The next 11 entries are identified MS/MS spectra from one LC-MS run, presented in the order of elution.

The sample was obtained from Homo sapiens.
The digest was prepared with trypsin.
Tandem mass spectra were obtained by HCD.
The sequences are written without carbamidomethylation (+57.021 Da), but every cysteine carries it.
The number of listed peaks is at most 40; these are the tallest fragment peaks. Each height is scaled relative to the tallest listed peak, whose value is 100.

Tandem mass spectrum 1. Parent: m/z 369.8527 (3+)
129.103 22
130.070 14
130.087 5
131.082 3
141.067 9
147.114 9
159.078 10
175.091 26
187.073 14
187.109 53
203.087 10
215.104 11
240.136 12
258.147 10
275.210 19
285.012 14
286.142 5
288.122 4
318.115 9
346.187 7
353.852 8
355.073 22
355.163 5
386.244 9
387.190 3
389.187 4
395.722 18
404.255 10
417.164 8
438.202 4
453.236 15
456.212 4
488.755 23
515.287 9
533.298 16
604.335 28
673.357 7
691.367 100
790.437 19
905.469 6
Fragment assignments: {"y1+ +K": 147.114, "y2+ +K": 275.210, "y3+ +E": 404.255, "y4+ +E": 533.298, "y5+ +A": 604.335, "y6+ +S": 691.367, "y6++": 346.187, "y7+ +V": 790.437, "y7++": 395.722, "y8+ +D": 905.469, "y8++": 453.236, "y9++ +A": 488.755, "b2+ +MA": 203.087, "b3+ +D": 318.115, "y1-H2O+": 129.103, "y1-NH3+": 130.087, "y3-H2O+": 386.244, "y4-H2O+": 515.287, "y4-H2O++": 258.147, "y6-H2O+": 673.357, "a2+": 175.091, "internal-SA-CO": 131.082, "internal-SA-H2O": 141.067, "internal-SA": 159.078, "internal-AD": 187.073, "internal-VS": 187.109, "internal-DV": 215.104, "internal-ADV": 286.142, "internal-SAE": 288.122, "internal-EEK": 387.190, "internal-SAEE": 417.164}
Potential peptides:
1) MADVSAEEKK, probability 99%
Mass error: +7.7 ppm
Protein match: Ubiquitin-associated domain-containing protein 1 (UBAC1, Q9BSL1)
Residues whose order the peaks leave open: none

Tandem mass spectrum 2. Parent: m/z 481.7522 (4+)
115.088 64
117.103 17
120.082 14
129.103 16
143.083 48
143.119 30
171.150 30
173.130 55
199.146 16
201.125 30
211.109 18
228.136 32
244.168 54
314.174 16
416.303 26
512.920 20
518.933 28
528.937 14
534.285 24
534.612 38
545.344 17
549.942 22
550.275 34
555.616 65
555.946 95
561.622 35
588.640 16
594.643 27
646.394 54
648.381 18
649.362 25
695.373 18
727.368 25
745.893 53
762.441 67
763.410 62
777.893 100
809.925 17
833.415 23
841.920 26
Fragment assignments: {"y3+ +LRK": 416.303, "y4+ +E": 545.344, "y5+ +T": 646.394, "y11++": 727.368, "y12++ +T": 777.893, "y12+++": 518.933, "y13++ +Q": 841.920, "y13+++": 561.622, "y14+++ +V": 594.643, "b2+ +AA": 143.083, "y1-H2O+": 129.103, "y11-CH4SO++": 695.373, "y12-CH4SO++": 745.893, "y13-CH4SO++": 809.925, "y13-NH3++": 833.415, "a2+": 115.088, "Imm-F": 120.082}
Potential peptides:
1) AAVQTNM[+15.9949]RDFQTELRK, probability 90%
Mass error: +8.5 ppm
Protein match: Ubiquitin-associated domain-containing protein 1 (UBAC1, Q9BSL1)
Residues whose order the peaks leave open: N6-Q11, L14-K16

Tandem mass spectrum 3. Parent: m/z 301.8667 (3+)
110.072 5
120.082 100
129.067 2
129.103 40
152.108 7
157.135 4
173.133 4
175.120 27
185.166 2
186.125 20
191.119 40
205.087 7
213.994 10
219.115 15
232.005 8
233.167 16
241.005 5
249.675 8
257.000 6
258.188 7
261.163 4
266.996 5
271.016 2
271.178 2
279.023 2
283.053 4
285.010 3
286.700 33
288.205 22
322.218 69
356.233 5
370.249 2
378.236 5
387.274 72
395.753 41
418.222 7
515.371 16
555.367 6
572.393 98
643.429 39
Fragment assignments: {"y1+ +R": 175.120, "y2+ +L": 288.205, "y3+ +V": 387.274, "y4+ +K": 515.371, "y4++": 258.188, "y5+ +G": 572.393, "y5++": 286.700, "y6+ +A": 643.429, "y6++": 322.218, "y7++ +F": 395.753, "b2+ +IF": 261.163, "y2-NH3+": 271.178, "y3-NH3+": 370.249, "y4-NH3++": 249.675, "y5-NH3+": 555.367, "b7-H2O++": 356.233, "a2+": 233.167, "internal-AG": 129.067, "internal-GK": 186.125, "internal-FA-CO": 191.119, "internal-FA": 219.115, "Imm-F": 120.082}
Potential peptides:
1) IFAGKVLR, probability 99%
Mass error: +8.9 ppm
Protein match: Ubiquitin-associated domain-containing protein 1 (UBAC1, Q9BSL1)
Residues whose order the peaks leave open: none

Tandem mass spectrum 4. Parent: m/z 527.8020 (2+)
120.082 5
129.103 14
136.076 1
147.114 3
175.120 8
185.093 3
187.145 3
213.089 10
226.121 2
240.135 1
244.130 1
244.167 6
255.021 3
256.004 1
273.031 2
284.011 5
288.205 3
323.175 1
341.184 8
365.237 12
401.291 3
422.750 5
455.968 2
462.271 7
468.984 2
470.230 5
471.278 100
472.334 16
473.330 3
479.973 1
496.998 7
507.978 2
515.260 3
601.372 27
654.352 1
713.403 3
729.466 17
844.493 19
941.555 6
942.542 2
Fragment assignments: {"y1+ +R": 175.120, "y2+ +L": 288.205, "y3+ +I": 401.291, "y4+ +A": 472.334, "y5+ +E": 601.372, "y6+ +K": 729.466, "y6++": 365.237, "y7+ +D": 844.493, "y7++": 422.750, "y8+ +P": 941.555, "y8++": 471.278, "y8-H2O++": 462.271, "internal-PD-CO": 185.093, "internal-PD": 213.089, "internal-DK": 244.130, "internal-PDK": 341.184, "internal-PDKE": 470.230, "internal-PDKEAI": 654.352}
Potential peptides:
1) [+42.0106]-APDKEAILR, probability 99%
Mass error: +7.2 ppm
Protein match: Ubiquitin-associated domain-containing protein 1 (UBAC1, Q9BSL1)
Residues whose order the peaks leave open: none

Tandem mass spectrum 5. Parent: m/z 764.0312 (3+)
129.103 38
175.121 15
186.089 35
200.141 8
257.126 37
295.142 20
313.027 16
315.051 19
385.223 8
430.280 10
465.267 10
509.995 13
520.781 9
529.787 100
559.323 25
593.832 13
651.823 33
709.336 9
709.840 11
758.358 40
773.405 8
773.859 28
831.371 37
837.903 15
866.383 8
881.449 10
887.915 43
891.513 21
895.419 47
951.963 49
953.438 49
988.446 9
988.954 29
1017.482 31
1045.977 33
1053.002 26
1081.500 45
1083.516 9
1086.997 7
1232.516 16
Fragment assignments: {"y1+ +R": 175.121, "y4+ +AAL": 430.280, "y5+ +E": 559.323, "y8++ +RVD": 465.267, "y9++ +E": 529.787, "y11++ +ED": 651.823, "y12++ +D": 709.336, "y13++ +E": 773.859, "y14++ +D": 831.371, "y15++ +L": 887.915, "y16++ +M": 953.438, "y17++ +A": 988.954, "y18++ +N": 1045.977, "y19++ +A": 1081.500, "b2+ +KA": 200.141, "b4+ +NA": 385.223, "b9+": 988.446, "b11+ +ED": 1232.516, "b15++": 866.383, "y9-H2O++": 520.781, "prec-NH3+++": 758.358, "internal-AN": 186.089, "internal-ANA": 257.126, "y12++ iso1": 709.840}
Potential peptides:
1) KANAMLDEDEDERVDEAALR, probability 99%
Mass error: +7.6 ppm
Protein match: Ubiquitin-associated domain-containing protein 1 (UBAC1, Q9BSL1)
Residues whose order the peaks leave open: E10-D11, R13-D15, A17-L19

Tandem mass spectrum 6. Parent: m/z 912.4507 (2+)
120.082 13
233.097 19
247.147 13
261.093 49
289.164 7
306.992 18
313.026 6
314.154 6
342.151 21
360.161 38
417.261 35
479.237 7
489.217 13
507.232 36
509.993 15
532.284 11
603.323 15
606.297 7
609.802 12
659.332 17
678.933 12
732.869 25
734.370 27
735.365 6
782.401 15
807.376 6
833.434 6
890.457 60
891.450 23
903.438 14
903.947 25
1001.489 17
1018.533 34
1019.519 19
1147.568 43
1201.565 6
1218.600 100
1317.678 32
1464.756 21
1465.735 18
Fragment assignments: {"y2+ +NR": 289.164, "y3+ +K": 417.261, "y4+ +D": 532.284, "y5+ +A": 603.323, "y6+ +M": 734.370, "y7+ +V": 833.434, "y8+ +G": 890.457, "y9+ +Q": 1018.533, "y10+ +E": 1147.568, "y11+ +A": 1218.600, "y11++": 609.802, "y12+ +V": 1317.678, "y12++": 659.332, "y13+ +F": 1464.756, "y13++": 732.869, "y14++ +V": 782.401, "b2+ +EM": 261.093, "b3+ +V": 360.161, "b4+ +F": 507.232, "b5+ +V": 606.297, "y9-NH3+": 1001.489, "y11-NH3+": 1201.565, "b3-H2O+": 342.151, "b4-H2O+": 489.217, "a2+": 233.097, "a4+": 479.237, "prec-H2O++": 903.438, "prec-NH3++": 903.947, "internal-VF": 247.147, "Imm-F": 120.082}
Potential peptides:
1) EMVFVAEQGVMADKNR, probability 99%
Mass error: +8.9 ppm
Protein match: SH3 domain-binding protein 5-like (SH3BP5L, Q7L8J4)
Residues whose order the peaks leave open: E1-M2, N15-R16

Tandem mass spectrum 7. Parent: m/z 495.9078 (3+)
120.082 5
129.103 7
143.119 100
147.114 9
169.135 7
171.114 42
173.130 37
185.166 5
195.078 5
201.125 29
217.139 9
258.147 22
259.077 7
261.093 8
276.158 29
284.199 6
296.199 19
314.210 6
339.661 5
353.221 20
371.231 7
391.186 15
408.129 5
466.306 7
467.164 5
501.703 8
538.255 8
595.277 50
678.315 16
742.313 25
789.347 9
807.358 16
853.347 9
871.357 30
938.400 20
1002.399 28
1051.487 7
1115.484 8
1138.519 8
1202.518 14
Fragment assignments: {"y1+ +K": 147.114, "y2+ +E": 276.158, "y3+ +D": 391.186, "y4+ +F": 538.255, "y5+ +G": 595.277, "y6+ +M[+15.9949]": 742.313, "y7+ +E": 871.357, "y8+ +M": 1002.399, "y8++": 501.703, "y9+ +L": 1115.484, "y10+ +S": 1202.518, "b2+ +AV": 171.114, "b3+ +I": 284.199, "b4+ +S": 371.231, "y1-H2O+": 129.103, "y2-H2O+": 258.147, "y6-CH4SO+": 678.315, "y7-CH4SO+": 807.358, "y7-H2O+": 853.347, "y8-CH4SO+": 938.400, "y9-CH4SO+": 1051.487, "y10-CH4SO+": 1138.519, "b4-H2O+": 353.221, "b5-H2O+": 466.306, "a2+": 143.119, "internal-IS-CO": 173.130, "internal-IS": 201.125, "internal-ME": 261.093, "internal-ISL-H2O": 296.199, "internal-ISL": 314.210, "internal-MEM[+15.9949]": 408.129, "internal-M[+15.9949]GFD": 467.164, "Imm-F": 120.082}
Potential peptides:
1) AVISLMEM[+15.9949]GFDEK, probability 99%
Mass error: +8.4 ppm
Protein match: Ubiquitin-associated domain-containing protein 1 (UBAC1, Q9BSL1)
Residues whose order the peaks leave open: A1-V2

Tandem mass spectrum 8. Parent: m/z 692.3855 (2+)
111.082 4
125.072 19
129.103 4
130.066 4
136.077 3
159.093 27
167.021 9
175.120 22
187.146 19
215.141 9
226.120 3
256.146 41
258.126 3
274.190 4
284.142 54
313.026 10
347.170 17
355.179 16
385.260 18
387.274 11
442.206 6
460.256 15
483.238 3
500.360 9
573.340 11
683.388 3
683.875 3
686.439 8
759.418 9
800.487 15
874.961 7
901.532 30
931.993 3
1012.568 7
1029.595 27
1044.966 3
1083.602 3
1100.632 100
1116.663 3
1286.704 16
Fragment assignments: {"y1+ +R": 175.120, "y2+ +V": 274.190, "y3+ +L": 387.274, "y4+ +I": 500.360, "y5+ +W": 686.439, "y6+ +N": 800.487, "y7+ +T": 901.532, "y8+ +Q": 1029.595, "y9+ +A": 1100.632, "y10+ +W": 1286.704, "b2+ +PW": 284.142, "b3+ +A": 355.179, "b4+ +Q": 483.238, "y8-NH3+": 1012.568, "y9-NH3+": 1083.602, "a2+": 256.146, "prec-H2O++": 683.388, "prec-NH3++": 683.875, "internal-WA": 258.126, "Imm-W": 159.093}
Potential peptides:
1) PWAQTNWILVR, probability 99%
Mass error: +7.6 ppm
Protein match: E3 ubiquitin-protein ligase RNF123 (RNF123, Q5XPI4)
Residues whose order the peaks leave open: none

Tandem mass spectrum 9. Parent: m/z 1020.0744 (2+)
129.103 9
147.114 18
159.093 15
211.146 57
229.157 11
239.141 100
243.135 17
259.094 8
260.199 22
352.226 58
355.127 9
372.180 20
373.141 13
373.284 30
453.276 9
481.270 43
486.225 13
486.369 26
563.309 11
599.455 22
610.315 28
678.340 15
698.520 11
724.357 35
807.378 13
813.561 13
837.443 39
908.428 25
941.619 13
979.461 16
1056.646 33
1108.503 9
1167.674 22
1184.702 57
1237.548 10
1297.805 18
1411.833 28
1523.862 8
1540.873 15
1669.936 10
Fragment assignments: {"y1+ +K": 147.114, "y2+ +I": 260.199, "y3+ +L": 373.284, "y4+ +L": 486.369, "y5+ +L": 599.455, "y6+ +V": 698.520, "y7+ +D": 813.561, "y8+ +Q": 941.619, "y9+ +D": 1056.646, "y10+ +Q": 1184.702, "y12+ +NI": 1411.833, "y13+ +E": 1540.873, "y14+ +E": 1669.936, "y1-H2O+": 129.103, "y10-NH3+": 1167.674, "y13-NH3+": 1523.862, "b2-H2O+": 239.141, "b3-H2O+": 352.226, "b4-H2O+": 481.270, "b5-H2O+": 610.315, "b6-H2O+": 724.357, "b7-H2O+": 837.443, "a2+": 229.157, "internal-LE": 243.135, "internal-EE": 259.094, "internal-EEN-H2O": 355.127, "internal-LEE": 372.180, "internal-EEN": 373.141, "internal-LEEN": 486.225}
Potential peptides:
1) [+42.0106]-TILEENIQDQDVLLLIK, probability 99%
Mass error: +7.1 ppm
Protein match: Ubiquitin-associated domain-containing protein 1 (UBAC1, Q9BSL1)
Residues whose order the peaks leave open: T1-L3, N6-I7

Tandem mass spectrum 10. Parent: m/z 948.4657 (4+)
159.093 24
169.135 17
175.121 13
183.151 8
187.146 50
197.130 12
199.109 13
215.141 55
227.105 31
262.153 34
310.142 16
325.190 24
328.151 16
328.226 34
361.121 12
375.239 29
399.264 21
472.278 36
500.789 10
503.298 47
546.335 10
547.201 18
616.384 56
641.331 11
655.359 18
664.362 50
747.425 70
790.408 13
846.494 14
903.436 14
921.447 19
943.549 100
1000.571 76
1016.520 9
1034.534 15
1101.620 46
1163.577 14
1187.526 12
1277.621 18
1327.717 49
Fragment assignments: {"y1+ +R": 175.121, "y2+ +S": 262.153, "y3+ +I": 375.239, "y4+ +Q": 503.298, "y5+ +L": 616.384, "y6+ +M": 747.425, "y7+ +V": 846.494, "y8+ +P": 943.549, "y8++": 472.278, "y9+ +G": 1000.571, "y9++": 500.789, "y10+ +T": 1101.620, "y12+ +PE": 1327.717, "y12++": 664.362, "b2+ +TL": 215.141, "b3+ +L": 328.226, "b4+ +A": 399.264, "b5+ +F": 546.335, "b7+ +ED": 790.408, "b8+ +M": 921.447, "b9+ +L": 1034.534, "b10+ +E": 1163.577, "b11+ +N": 1277.621, "y12-H2O++": 655.359, "b2-H2O+": 197.130, "b8-H2O+": 903.436, "b9-H2O+": 1016.520, "a2+": 187.146, "internal-PE-CO": 199.109, "internal-PE": 227.105, "internal-PET-H2O": 310.142, "internal-NPL": 325.190, "internal-PET": 328.151, "internal-MND": 361.121, "internal-WMND": 547.201, "internal-PLNSTQ": 641.331, "Imm-W": 159.093}
Potential peptides:
1) TLLAFEDMLENPLNSTQWMNDPETGPVMLQISR, probability 99%
Mass error: +7.5 ppm
Protein match: Ubiquitin-associated domain-containing protein 1 (UBAC1, Q9BSL1)
Residues whose order the peaks leave open: T1-L2, E6-D7, P12-D21, P22-E23

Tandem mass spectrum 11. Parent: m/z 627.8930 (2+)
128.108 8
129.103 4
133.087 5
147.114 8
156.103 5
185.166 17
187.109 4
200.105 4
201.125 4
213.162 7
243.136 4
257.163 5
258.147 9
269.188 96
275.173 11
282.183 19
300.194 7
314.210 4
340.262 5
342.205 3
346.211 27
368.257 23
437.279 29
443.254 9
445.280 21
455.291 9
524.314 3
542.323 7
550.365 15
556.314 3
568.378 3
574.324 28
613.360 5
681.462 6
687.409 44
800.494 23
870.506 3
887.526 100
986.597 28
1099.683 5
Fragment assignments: {"y1+ +K": 147.114, "y2+ +Q": 275.173, "y3+ +A": 346.211, "y4+ +V": 445.280, "y5+ +E": 574.324, "y6+ +I": 687.409, "y7+ +L": 800.494, "y8+ +S": 887.526, "y9+ +V": 986.597, "y10+ +L": 1099.683, "b1+ +[+42.0106]-I": 156.103, "b2+ +L": 269.188, "b3+ +V": 368.257, "b4+ +S": 455.291, "b5+ +L": 568.378, "b6+ +I": 681.462, "y1-H2O+": 129.103, "y2-H2O+": 257.163, "y2-NH3+": 258.147, "y5-H2O+": 556.314, "y8-NH3+": 870.506, "b4-H2O+": 437.279, "b5-H2O+": 550.365, "a1+": 128.108, "a3+": 340.262, "internal-LV-CO": 185.166, "internal-VS": 187.109, "internal-AQ": 200.105, "internal-SL": 201.125, "internal-LV": 213.162, "internal-IE": 243.136, "internal-LVS-H2O": 282.183, "internal-LVS": 300.194, "internal-SLI": 314.210, "internal-IEV": 342.205, "internal-SLIE": 443.254}
Potential peptides:
1) [+42.0106]-ILVSLIEVAQK, probability 99%
Mass error: +9.5 ppm
Protein match: Ubiquitin-associated domain-containing protein 1 (UBAC1, Q9BSL1)
Residues whose order the peaks leave open: none